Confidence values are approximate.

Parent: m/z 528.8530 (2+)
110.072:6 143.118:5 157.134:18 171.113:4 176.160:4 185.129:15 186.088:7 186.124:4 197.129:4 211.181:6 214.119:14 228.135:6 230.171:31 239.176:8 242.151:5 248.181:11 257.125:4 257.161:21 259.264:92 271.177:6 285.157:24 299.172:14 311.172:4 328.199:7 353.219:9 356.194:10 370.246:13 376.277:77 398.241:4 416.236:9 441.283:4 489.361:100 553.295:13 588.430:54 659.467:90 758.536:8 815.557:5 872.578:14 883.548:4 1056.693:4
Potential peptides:
- LAGGVAVIK[TMT6plex] (99%)
Modified residues: a TMT 6/10/11-plex tag on K9 | Theoretical neutral mass: 1055.6906 Da | Share of listed intensity explained: 69% | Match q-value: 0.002
What each peak is:
489.361	y2
659.467	y4
376.277	y1
588.430	y3
230.171	tag ion
285.157	AGGV internal
157.134	a2
185.129	b2
872.578	y7
214.119	GGV internal
299.172	b4
370.246	a5
758.536	y5
186.088	AGG internal
228.135	GVA internal
271.177	a4
815.557	y6
143.118	VA-CO internal
242.151	b3
398.241	b5
171.113	VA internal

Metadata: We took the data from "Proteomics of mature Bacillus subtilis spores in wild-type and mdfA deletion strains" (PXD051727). The analysed material came from Bacillus subtilis PY79. The protein sample was treated with trypsin for digestion. Acquisition instrument: Orbitrap Fusion.